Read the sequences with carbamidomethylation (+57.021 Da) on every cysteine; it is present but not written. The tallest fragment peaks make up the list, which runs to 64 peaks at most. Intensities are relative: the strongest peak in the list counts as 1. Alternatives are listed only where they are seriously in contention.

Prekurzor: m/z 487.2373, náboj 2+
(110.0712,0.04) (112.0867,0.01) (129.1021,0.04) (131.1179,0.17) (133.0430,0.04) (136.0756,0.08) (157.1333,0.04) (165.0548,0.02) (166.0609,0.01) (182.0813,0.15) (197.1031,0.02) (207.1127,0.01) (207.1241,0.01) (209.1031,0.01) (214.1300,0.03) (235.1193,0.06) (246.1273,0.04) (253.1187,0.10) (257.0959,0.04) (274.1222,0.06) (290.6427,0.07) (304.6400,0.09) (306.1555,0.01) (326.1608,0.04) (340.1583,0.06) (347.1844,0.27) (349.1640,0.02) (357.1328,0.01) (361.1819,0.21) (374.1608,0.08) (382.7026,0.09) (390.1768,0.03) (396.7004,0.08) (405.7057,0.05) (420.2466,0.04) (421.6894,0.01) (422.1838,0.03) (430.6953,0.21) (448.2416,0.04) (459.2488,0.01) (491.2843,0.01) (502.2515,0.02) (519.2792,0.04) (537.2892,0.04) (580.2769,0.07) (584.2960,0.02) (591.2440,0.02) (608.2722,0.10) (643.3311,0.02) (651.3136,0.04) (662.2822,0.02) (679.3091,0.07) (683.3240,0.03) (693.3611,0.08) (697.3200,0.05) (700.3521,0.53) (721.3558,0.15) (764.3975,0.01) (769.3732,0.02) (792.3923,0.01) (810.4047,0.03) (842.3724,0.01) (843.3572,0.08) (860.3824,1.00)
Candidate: ICGRPHAY
Confidence: 0.65
Runners-up: LCGRPHAY 0.35
The sequence fits with Ile and with Leu.
Precursor neutral mass: 972.460 Da
Identified fragments for the leading candidate:
110.0712,H immonium
112.0867,R-NH3 immonium
133.0430,C(cam) immonium
136.0756,Y immonium
182.0813,y1
209.1031,internal HA
214.1300,internal GR
235.1193,b4-H2O²⁺
246.1273,a2
253.1187,y2
274.1222,b2
306.1555,internal PHA
361.1819,b6²⁺
374.1608,internal CGR
390.1768,y3
396.7004,b7²⁺
422.1838,y7-NH3²⁺
430.6953,y7²⁺
448.2416,internal GRPH
584.2960,b5
643.3311,y5
683.3240,y6-NH3
693.3611,a6
700.3521,y6
721.3558,b6
764.3975,a7
792.3923,b7
843.3572,y7-NH3
860.3824,y7

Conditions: The protein sample was treated with trypsin for digestion. Tandem mass spectra were obtained on Orbitrap Exploris 480 by means of HCD fragmentation.